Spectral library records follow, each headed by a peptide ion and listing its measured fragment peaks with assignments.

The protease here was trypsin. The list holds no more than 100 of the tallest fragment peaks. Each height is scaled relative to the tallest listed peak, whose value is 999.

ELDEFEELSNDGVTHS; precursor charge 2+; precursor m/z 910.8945
120.081 / 269 imm F
129.066 / 40
148.060 / 48
156.076 / 31
173.128 / 33 internal-LS-CO
185.056 / 60
197.129 / 341
201.123 / 34 internal-LS
211.120 / 31 internal-TH-CO
215.118 / 33
215.139 / 683 a2+
217.081 / 90 internal-DE-CO
225.099 / 129 y2-H2O+
225.123 / 424 b2-H2O+
226.123 / 33
229.117 / 96 internal-LD
230.078 / 31 internal-ND
231.113 / 70
239.114 / 267 internal-TH
241.081 / 63 internal-EE-H2O
243.109 / 542 y2+
243.134 / 145 b2+
245.077 / 999 internal-DE
249.123 / 138 internal-EF-CO
259.093 / 133 internal-EE
277.118 / 349 internal-EF
312.156 / 63
317.186 / 50
326.143 / 152 y3-H2O+
332.125 / 33
340.150 / 603 b3-H2O+
344.156 / 622 y3+
346.139 / 93
354.165 / 51 internal-EEL-H2O
358.160 / 219 b3+
372.177 / 53 internal-EEL
374.130 / 84 internal-SNDG
388.148 / 80 internal-EFE-H2O
392.145 / 221 internal-DEF
395.201 / 43 internal-GVTH
406.160 / 225 internal-EFE
423.187 / 41
424.173 / 39
441.198 / 123
442.189 / 51
443.223 / 58 y4+
445.203 / 32
451.183 / 109
459.214 / 69
460.209 / 46
469.193 / 255 b4-H2O+
482.233 / 87 y5-H2O+
487.205 / 163 b4+
500.246 / 404 y5+
503.174 / 59
505.226 / 42 internal-LDEF
517.192 / 53
521.187 / 113 internal-DEFE
535.200 / 41 internal-EFEE
552.242 / 51
556.232 / 56
557.221 / 33
570.255 / 76
571.238 / 31
588.264 / 57
589.252 / 58
598.247 / 63
606.274 / 39 a5+
615.274 / 157 y6+
616.265 / 136 b5-H2O+
634.274 / 72 b5+
650.232 / 56
683.308 / 46
687.332 / 34
693.292 / 45
711.305 / 109 y7-H2O+
712.293 / 53 y7-NH3+
729.316 / 221 y7+
745.306 / 63 b6-H2O+
763.314 / 63 b6+
798.339 / 100 y8-H2O+
816.348 / 521 y8+
824.392 / 50
892.364 / 39 b7+
929.430 / 313 y9+
935.421 / 37
953.428 / 32
1040.476 / 95 y10-H2O+
1041.461 / 67 y10-NH3+
1058.475 / 228 y10+
1151.483 / 32
1152.509 / 32
1169.512 / 82 y11-H2O+
1187.521 / 236 y11+
1316.582 / 37 y12-H2O+
1334.589 / 157 y12+
1463.633 / 34 y13+
1561.670 / 31 b14-NH3+
1578.645 / 46 y14+
1579.657 / 68 y14+ isotope
Estimated probability: 0.99